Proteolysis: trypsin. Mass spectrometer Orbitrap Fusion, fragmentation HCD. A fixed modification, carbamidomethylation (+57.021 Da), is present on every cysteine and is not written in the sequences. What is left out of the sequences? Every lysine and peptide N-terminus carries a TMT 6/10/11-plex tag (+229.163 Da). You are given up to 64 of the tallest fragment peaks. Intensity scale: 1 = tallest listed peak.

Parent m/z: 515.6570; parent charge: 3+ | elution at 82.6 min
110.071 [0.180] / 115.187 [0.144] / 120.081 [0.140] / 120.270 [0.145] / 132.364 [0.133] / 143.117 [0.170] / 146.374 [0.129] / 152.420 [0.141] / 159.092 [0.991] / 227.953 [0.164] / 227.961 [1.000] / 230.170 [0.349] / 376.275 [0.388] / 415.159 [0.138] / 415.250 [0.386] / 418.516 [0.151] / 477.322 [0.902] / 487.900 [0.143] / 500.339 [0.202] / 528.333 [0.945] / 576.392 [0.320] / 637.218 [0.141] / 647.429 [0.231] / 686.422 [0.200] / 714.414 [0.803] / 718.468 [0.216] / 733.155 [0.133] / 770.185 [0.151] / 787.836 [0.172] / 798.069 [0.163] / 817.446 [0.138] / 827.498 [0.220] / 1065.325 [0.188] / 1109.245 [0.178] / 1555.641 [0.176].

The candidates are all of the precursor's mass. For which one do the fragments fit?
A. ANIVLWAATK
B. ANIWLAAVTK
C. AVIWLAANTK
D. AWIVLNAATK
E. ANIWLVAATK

Candidate B: ANIWLAAVTK.

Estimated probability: 99%
Labelled peaks:
159.092,immonium W
230.170,cleaved tag
376.275,y1
415.250,b2
477.322,y2
500.339,a3
528.333,b3
576.392,y3
647.429,y4
686.422,a4
714.414,b4
718.468,y5
827.498,b5